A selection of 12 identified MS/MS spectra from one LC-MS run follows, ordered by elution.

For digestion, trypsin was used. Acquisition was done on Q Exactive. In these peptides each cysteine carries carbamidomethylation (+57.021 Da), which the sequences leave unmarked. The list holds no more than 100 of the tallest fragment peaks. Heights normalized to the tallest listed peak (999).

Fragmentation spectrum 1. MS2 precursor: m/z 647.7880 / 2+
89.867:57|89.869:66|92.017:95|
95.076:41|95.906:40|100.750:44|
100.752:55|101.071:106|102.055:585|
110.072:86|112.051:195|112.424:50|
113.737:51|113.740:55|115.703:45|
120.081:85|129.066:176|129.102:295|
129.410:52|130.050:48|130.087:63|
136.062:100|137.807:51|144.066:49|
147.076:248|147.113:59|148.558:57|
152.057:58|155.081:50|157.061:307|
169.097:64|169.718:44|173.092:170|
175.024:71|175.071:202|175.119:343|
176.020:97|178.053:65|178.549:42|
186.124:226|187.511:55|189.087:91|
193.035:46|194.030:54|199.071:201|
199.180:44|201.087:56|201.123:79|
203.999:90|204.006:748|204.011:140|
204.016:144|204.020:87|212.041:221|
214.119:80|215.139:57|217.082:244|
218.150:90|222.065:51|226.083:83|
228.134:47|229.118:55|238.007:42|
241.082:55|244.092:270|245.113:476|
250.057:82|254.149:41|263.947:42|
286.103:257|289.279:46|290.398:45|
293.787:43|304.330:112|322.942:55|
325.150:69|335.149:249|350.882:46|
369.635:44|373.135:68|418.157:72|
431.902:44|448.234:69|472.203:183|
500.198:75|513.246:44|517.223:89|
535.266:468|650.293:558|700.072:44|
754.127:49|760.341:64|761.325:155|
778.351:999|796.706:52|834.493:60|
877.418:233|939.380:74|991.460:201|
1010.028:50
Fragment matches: 175.119: y1 +R, 335.149: y2 +C, 448.234: y3 +I, 535.266: y4 +S, 650.293: y5 +D, 778.351: y6 +Q, 877.418: y7 +V, 991.460: y8 +N, 175.071: b2 +SS, 418.157: b4 +EN, 517.223: b5 +V, 760.341: y6-H2O, 761.325: y6-NH3, 157.061: b2-H2O, 286.103: b3-H2O, 500.198: b5-NH3, 147.076: a2, 101.071: immonium Q, 102.055: immonium E
Possible sequences:
* SSENVQDSICR [99%]
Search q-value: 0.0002

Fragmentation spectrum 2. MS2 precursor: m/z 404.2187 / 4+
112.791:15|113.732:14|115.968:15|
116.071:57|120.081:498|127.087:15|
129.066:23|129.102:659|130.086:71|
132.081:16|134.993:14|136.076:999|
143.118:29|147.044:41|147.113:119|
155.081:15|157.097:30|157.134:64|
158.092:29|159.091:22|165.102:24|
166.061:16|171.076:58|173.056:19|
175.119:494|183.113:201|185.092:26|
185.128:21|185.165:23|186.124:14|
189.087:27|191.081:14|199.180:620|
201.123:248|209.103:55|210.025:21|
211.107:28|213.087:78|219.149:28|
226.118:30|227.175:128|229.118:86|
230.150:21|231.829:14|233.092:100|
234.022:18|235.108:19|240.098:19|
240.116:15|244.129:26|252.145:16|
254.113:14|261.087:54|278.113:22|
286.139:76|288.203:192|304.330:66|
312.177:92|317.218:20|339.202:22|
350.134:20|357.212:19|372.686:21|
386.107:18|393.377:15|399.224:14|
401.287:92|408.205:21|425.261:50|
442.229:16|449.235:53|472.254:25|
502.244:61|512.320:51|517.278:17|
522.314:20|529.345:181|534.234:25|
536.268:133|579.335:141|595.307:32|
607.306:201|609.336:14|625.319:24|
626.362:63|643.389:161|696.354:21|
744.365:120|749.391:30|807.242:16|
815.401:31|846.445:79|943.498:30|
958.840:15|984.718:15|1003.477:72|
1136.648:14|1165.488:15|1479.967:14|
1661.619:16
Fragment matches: 175.119: y1 +R, 312.177: y2 +H, 449.235: y3 +H, 536.268: y4 +S, 607.306: y5 +A, 744.365: y6 +H, 372.686: y6++, 815.401: y7 +A, 408.205: y7++, 1003.477: y9 +ST, 502.244: y9++, 227.175: b2 +LL, 158.092: y1-NH3, 199.180: a2, 226.118: int GVS-H2O, 244.129: int GVS, 286.139: int LDG, 399.224: int LLDG
Possible sequences:
* LLLDGVSTAHASHHR [99%]
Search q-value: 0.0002

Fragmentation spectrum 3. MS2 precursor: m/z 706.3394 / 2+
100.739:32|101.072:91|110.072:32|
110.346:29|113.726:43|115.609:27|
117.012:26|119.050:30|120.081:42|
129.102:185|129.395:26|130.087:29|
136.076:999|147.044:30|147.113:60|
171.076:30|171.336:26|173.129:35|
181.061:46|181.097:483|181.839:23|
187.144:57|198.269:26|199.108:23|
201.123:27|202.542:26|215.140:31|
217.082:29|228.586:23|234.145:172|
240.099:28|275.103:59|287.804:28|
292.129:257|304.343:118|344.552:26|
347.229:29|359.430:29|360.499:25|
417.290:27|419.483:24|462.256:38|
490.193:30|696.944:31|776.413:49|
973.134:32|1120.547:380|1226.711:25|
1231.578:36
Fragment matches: 147.113: y1 +K, 234.145: y2 +S, 347.229: y3 +L, 462.256: y4 +D, 776.413: y7 +NSL, 1120.547: y10 +SEQ, 292.129: b2 +YQ, 129.102: y1-H2O, 130.087: y1-NH3, 1231.578: y11-NH3, 275.103: b2-NH3, 490.193: b4-H2O, 173.129: int SL-CO, 201.123: int SL, 217.082: int SE, 101.072: immonium Q, 136.076: immonium Y
Possible sequences:
* YQSEQNSLDLSK [99%]
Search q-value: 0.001

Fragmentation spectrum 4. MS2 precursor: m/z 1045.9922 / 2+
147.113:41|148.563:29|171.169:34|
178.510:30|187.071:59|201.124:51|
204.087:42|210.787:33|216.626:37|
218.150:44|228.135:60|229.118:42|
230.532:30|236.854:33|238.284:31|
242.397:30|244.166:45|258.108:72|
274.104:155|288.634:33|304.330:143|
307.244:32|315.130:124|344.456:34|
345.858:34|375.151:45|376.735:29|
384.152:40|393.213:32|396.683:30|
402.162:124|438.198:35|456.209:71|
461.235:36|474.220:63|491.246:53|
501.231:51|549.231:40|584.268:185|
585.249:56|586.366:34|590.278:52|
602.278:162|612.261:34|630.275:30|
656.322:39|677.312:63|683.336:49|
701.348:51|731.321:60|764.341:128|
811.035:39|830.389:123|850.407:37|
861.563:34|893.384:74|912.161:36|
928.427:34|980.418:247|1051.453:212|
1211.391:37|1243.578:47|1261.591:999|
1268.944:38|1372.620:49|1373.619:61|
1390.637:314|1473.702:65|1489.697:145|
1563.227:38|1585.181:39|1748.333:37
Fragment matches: 147.113: y1 +K, 218.150: y2 +A, 461.235: y4 +QD, 590.278: y5 +E, 677.312: y6 +S, 764.341: y7 +S, 893.384: y8 +E, 980.418: y9 +S, 1051.453: y10 +A, 1261.591: y12 +PL, 1390.637: y13 +E, 1489.697: y14 +V, 201.124: b2 +VT, 474.220: b5 +SGE, 602.278: b6 +Q, 701.348: b7 +V, 830.389: b8 +E, 1243.578: y12-H2O, 1372.620: y13-H2O, 1373.619: y13-NH3, 456.209: b5-H2O, 584.268: b6-H2O, 585.249: b6-NH3, 683.336: b7-H2O, 187.071: int GE, 228.135: int QV, 229.118: int VE, 258.108: int EQ, 274.104: int SGE, 315.130: int GEQ, 375.151: int TSGE, 402.162: int SGEQ
Possible sequences:
* VTSGEQVEPLASESSEQDAK [99%]
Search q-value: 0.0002

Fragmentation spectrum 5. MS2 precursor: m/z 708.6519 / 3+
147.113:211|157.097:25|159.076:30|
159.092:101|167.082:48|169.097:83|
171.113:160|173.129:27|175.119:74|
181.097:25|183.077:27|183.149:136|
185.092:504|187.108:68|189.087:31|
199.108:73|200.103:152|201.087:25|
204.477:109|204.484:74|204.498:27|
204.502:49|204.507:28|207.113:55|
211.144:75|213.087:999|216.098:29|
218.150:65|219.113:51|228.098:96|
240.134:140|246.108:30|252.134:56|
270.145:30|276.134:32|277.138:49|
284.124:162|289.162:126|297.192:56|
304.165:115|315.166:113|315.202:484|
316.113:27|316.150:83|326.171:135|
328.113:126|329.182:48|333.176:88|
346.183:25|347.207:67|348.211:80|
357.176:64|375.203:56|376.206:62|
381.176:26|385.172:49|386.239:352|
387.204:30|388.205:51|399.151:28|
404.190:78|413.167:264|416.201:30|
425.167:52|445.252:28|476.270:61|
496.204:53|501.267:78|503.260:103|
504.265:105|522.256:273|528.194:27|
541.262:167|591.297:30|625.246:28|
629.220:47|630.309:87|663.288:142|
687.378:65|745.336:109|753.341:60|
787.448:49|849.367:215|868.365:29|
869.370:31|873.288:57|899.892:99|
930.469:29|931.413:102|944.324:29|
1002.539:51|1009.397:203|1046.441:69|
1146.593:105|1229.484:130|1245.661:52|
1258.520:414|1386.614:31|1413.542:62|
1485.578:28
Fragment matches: 147.113: y1 +K, 218.150: y2 +A, 315.202: y3 +P, 386.239: y4 +A, 501.267: y5 +D, 630.309: y6 +E, 745.336: y7 +D, 931.413: y8 +W, 1046.441: y9 +D, 1258.520: y11 +PD, 1386.614: y12 +K, 899.892: y16++, 211.144: b2 +IP, 326.171: b3 +D, 297.192: y3-H2O, 183.149: a2, 240.134: int APA, 284.124: int PDA, 316.113: int DAE, 328.113: int DPD, 329.182: int AEK, 399.151: int DPDA, 413.167: int PDAE, 425.167: int PDPD, 496.204: int PDPDA, 541.262: int PDAEK, 625.246: int PDPDAE, 629.220: int PDDWD, 159.092: immonium W
Possible sequences:
* IPDPDAEKPDDWDEDAPAK [99%]
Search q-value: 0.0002

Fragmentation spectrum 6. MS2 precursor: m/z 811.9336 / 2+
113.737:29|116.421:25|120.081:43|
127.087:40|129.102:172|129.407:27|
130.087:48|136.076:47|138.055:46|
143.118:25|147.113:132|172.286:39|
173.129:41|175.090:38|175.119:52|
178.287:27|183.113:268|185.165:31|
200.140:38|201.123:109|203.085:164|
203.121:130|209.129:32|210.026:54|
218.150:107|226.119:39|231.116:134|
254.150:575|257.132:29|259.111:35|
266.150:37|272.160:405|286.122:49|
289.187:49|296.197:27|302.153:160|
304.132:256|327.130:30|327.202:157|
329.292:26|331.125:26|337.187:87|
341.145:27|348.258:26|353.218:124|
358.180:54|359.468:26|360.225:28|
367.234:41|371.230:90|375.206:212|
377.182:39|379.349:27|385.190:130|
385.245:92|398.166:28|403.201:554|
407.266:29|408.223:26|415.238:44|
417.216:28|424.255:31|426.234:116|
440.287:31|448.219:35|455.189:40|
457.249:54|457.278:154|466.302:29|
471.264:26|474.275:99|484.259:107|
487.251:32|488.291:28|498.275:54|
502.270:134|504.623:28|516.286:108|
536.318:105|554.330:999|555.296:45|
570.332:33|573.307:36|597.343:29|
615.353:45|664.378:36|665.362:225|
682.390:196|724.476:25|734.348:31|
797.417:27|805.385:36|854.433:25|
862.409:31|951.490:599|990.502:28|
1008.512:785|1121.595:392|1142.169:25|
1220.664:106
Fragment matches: 147.113: y1 +K, 218.150: y2 +A, 289.187: y3 +A, 360.225: y4 +A, 457.278: y5 +P, 554.330: y6 +P, 682.390: y7 +Q, 797.417: y8 +D, 854.433: y9 +G, 951.490: y10 +P, 1008.512: y11 +G, 1121.595: y12 +L, 1220.664: y13 +V, 201.123: b2 +VT, 272.160: b3 +A, 403.201: b4 +M, 502.270: b5 +V, 615.353: b6 +L, 129.102: y1-H2O, 130.087: y1-NH3, 200.140: y2-H2O, 665.362: y7-NH3, 990.502: y11-H2O, 183.113: b2-H2O, 254.150: b3-H2O, 385.190: b4-H2O, 484.259: b5-H2O, 597.343: b6-H2O, 173.129: a2, 375.206: a4, 474.275: a5, 175.090: int AM-CO, 203.085: int AM, 203.121: int MV-CO, 226.119: int QP, 231.116: int MV, 266.150: int PPA, 286.122: int TAM-H2O, 302.153: int AMV, 304.132: int TAM, 327.130: int GPGD, 337.187: int PPAA, 341.145: int DQP, 367.234: int VLGP, 398.166: int PGDQ, 408.223: int PPAAA, 415.238: int AMVL
Possible sequences:
* VTAMVLGPGDQPPAAAK [99%]
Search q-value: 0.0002

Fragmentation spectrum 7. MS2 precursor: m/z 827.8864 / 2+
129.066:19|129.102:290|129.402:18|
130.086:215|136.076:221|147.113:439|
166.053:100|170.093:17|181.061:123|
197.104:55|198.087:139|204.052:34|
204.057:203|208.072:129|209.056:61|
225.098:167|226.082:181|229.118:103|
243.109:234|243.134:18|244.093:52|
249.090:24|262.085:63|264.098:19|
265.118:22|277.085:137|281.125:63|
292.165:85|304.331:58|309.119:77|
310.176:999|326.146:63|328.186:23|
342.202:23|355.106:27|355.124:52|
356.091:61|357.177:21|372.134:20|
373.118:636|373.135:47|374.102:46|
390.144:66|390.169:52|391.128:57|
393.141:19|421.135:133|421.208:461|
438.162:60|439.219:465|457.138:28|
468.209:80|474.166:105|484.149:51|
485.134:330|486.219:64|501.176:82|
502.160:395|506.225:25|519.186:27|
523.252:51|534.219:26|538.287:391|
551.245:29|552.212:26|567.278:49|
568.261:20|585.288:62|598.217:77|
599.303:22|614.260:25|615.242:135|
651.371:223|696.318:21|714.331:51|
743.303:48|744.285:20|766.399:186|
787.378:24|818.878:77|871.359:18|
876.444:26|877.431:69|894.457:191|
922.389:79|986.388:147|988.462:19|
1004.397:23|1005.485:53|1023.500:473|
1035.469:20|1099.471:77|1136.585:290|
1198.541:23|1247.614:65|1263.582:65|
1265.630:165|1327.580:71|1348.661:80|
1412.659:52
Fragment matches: 147.113: y1 +K, 310.176: y2 +Y, 439.219: y3 +E, 538.287: y4 +V, 651.371: y5 +I, 766.399: y6 +D, 894.457: y7 +Q, 1023.500: y8 +E, 1136.585: y9 +L, 1265.630: y10 +E, 1412.659: y11 +M[Oxidation], 243.109: b2 +QN, 390.144: b3 +M[Oxidation], 519.186: b4 +E, 1004.397: b8, 129.102: y1-H2O, 130.086: y1-NH3, 292.165: y2-H2O, 421.208: y3-H2O, 876.444: y7-H2O, 877.431: y7-NH3, 1005.485: y8-H2O, 1247.614: y10-H2O, 1348.661: y11-CH4SO, 225.098: b2-H2O, 226.082: b2-NH3, 326.146: b3-CH4SO, 372.134: b3-H2O, 373.118: b3-NH3, 501.176: b4-H2O, 502.160: b4-NH3, 614.260: b5-H2O, 615.242: b5-NH3, 743.303: b6-H2O, 744.285: b6-NH3, 871.359: b7-H2O, 986.388: b8-H2O, 1099.471: b9-H2O, 1198.541: b10-H2O, 1327.580: b11-H2O, 818.878: prec-H2O++, 229.118: int DI, 243.134: int EL, 244.093: int QD, 249.090: int M[Oxidation]E-CO, 262.085: int NM[Oxidation], 277.085: int M[Oxidation]E, 328.186: int DIV, 342.202: int IVE, 355.124: int EQD-H2O, 357.177: int QDI, 373.135: int EQD, 390.169: int M[Oxidation]EL, 391.128: int NM[Oxidation]E, 486.219: int LEQD, 136.076: immonium Y
Possible sequences:
* QNM[Oxidation]ELEQDIVEYK [99%]
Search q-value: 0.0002

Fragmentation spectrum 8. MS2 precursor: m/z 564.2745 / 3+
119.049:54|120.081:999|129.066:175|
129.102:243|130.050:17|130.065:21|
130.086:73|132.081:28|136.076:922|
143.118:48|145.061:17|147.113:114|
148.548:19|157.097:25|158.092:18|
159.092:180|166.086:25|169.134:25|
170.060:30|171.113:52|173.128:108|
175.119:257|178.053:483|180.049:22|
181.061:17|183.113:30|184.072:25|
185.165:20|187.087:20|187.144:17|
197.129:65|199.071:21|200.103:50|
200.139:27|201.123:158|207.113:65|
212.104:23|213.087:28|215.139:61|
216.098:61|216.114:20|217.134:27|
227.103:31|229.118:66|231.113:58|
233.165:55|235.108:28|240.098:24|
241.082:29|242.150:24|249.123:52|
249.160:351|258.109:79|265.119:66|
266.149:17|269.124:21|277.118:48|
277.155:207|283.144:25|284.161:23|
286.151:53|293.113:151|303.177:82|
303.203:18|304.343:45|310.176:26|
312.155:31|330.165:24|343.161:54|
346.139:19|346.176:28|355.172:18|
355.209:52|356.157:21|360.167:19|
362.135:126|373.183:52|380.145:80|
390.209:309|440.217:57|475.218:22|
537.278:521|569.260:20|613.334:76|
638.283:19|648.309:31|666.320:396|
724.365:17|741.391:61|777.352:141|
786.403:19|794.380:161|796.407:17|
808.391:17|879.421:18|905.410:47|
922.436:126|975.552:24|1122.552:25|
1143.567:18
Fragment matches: 175.119: y1 +R, 303.177: y2 +Q, 390.209: y3 +S, 537.278: y4 +F, 666.320: y5 +E, 794.380: y6 +Q, 922.436: y8 +GA, 1122.552: y10 +SI, 277.155: b2 +YL, 440.217: b3 +Y, 569.260: b4 +E, 158.092: y1-NH3, 286.151: y2-NH3, 373.183: y3-NH3, 648.309: y5-H2O, 777.352: y6-NH3, 905.410: y8-NH3, 638.283: b5-H2O, 808.391: b7-H2O, 879.421: b8-H2O, 249.160: a2, 129.066: int GA, 143.118: int IG-CO, 171.113: int IG, 173.128: int SI-CO, 183.113: int SI-H2O, 200.103: int AQ, 201.123: int SI, 207.113: int FS-CO, 216.098: int SQ, 235.108: int FS, 240.098: int QE-H2O, 242.150: int IGA, 249.123: int EF-CO, 258.109: int QE, 265.119: int YE-CO, 277.118: int EF, 293.113: int YE, 312.155: int ESI-H2O, 330.165: int ESI, 362.135: int YES-H2O, 380.145: int YES, 120.081: immonium F, 136.076: immonium Y
Possible sequences:
* YLYESIGAQEFSQR [99%]
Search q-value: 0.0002

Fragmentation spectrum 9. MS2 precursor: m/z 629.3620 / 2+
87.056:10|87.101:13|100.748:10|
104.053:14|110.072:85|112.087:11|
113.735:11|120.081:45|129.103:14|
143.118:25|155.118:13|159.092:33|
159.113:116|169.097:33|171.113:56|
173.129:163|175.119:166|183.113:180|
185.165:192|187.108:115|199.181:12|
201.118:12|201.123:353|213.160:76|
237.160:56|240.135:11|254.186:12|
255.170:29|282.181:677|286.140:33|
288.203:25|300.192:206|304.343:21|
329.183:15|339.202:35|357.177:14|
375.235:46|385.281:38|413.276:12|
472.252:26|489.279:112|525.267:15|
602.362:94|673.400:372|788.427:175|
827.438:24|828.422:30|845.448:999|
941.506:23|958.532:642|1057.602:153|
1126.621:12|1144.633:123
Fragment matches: 175.119: y1 +R, 288.203: y2 +I, 375.235: y3 +S, 489.279: y4 +N, 602.362: y5 +L, 673.400: y6 +A, 788.427: y7 +D, 845.448: y8 +G, 958.532: y9 +L, 1057.602: y10 +V, 1144.633: y11 +S, 201.123: b2 +IS, 300.192: b3 +V, 413.276: b4 +L, 472.252: y4-NH3, 827.438: y8-H2O, 828.422: y8-NH3, 941.506: y9-NH3, 1126.621: y11-H2O, 183.113: b2-H2O, 282.181: b3-H2O, 173.129: a2, 385.281: a4, 143.118: int LG-CO, 159.113: int SV-CO, 169.097: int SV-H2O, 171.113: int LG, 185.165: int VL-CO, 187.108: int SV, 213.160: int VL, 286.140: int LGD, 357.177: int LGDA, 87.056: immonium N, 112.087: immonium R-NH3
Possible sequences:
* ISVLGDALNSIR [99%]
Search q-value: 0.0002

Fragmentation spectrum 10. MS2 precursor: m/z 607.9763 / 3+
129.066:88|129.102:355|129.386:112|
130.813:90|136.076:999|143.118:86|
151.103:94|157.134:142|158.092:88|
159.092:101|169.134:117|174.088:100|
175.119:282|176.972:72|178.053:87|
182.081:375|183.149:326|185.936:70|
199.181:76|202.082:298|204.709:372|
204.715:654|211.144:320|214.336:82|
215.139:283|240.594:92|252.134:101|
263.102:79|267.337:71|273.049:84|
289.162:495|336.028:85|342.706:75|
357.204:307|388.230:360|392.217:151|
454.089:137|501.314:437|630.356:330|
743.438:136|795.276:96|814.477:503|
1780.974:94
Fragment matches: 175.119: y1 +R, 289.162: y3 +GG, 388.230: y4 +V, 501.314: y5 +L, 630.356: y6 +E, 743.438: y7 +L, 814.477: y8 +A, 202.082: b2 +NS, 158.092: y1-NH3, 174.088: a2, 136.076: immonium Y
Possible sequences:
* NSGGPFADYVALELVGGR [90%]
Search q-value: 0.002

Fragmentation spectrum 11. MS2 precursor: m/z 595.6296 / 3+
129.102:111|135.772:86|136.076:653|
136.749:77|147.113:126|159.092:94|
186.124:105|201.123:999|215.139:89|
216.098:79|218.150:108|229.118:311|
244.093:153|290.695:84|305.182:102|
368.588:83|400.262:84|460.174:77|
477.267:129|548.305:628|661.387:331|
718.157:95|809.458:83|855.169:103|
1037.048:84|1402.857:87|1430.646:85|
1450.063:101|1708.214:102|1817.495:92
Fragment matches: 147.113: y1 +K, 218.150: y2 +A, 305.182: y3 +S, 477.267: y5 +TA, 548.305: y6 +A, 661.387: y7 +L, 229.118: b2 +DI, 129.102: y1-H2O, 201.123: a2, 216.098: int NE-CO, 244.093: int NE, 136.076: immonium Y
Possible sequences:
* DINEEVYNFLATASAK [90%]
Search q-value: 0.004

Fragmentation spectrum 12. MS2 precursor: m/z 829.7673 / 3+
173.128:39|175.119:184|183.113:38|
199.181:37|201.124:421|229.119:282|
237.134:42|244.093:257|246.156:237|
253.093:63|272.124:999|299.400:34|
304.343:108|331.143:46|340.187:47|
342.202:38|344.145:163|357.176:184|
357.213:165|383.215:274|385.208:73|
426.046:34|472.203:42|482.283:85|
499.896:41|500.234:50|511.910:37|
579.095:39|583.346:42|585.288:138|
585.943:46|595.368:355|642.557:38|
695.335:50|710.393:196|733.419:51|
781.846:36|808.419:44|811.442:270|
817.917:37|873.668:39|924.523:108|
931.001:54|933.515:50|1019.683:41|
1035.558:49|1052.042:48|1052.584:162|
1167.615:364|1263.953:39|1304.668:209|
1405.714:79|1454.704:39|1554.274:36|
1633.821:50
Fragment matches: 175.119: y1 +R, 246.156: y2 +A, 383.215: y3 +H, 482.283: y4 +V, 595.368: y5 +L, 710.393: y6 +D, 811.442: y7 +T, 924.523: y8 +L, 1052.584: y9 +Q, 1167.615: y10 +D, 1304.668: y11 +H, 1405.714: y12 +T, 1633.821: y14 +DL, 1052.042: y18++, 272.124: b3 +GVD, 385.208: b4 +L, 500.234: b5 +D, 1035.558: y9-NH3, 808.419: y14-H2O++, 357.213: a4, 201.124: int DL-CO, 229.119: int DL, 237.134: int VH, 244.093: int DQ, 253.093: int HD, 342.202: int LLD, 344.145: int DLD, 357.176: int LDQ, 472.203: int DLDQ
Possible sequences:
* GVDLDQLLDLTHDQLTDLVHAR [99%]
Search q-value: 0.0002